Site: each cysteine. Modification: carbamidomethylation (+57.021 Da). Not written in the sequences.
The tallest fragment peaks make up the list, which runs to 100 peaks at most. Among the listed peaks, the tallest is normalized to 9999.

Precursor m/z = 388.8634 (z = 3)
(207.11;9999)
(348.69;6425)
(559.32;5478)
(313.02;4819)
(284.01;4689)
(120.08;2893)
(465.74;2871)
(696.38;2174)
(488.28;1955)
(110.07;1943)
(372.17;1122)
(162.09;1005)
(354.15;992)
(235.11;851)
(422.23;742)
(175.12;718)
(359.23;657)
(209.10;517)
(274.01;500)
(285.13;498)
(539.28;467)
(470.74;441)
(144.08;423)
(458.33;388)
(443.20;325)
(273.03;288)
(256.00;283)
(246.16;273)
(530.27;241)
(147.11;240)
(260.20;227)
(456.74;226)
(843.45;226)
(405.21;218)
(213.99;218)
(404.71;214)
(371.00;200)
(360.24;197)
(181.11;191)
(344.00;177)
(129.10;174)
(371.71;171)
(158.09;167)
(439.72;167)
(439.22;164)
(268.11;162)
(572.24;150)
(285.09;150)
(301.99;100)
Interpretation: SFSFHAELAR (99%)
Mods: none | Molecular formula: C53H77N15O15 | Backbone bonds with an ion: 8 of 9 | Protein match: Zinc finger protein 546 (ZNF546, Q86UE3) | Residues: 421-430 | Organism: Homo sapiens | Neutral mass: 1163.568 Da
Ion assignments: 175.12 y1, 246.16 y2, 488.28 y4, 559.32 y5, 696.38 y6, 348.69 y6²⁺, 843.45 y7, 422.23 y7²⁺, 465.74 y8²⁺, 539.28 y9²⁺, 235.11 b2, 158.09 y1-NH3, 456.74 y8-H2O²⁺, 530.27 y9-H2O²⁺, 207.11 a2, 181.11 int HA-CO, 209.10 int HA, 285.13 int FH, 354.15 int SFH-H2O, 372.17 int SFH, 443.20 int SFHA, 110.07 immonium H, 120.08 immonium F

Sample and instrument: Species sampled: Homo sapiens. Proteins were subjected to digestion with trypsin. Fragmentation mode: HCD.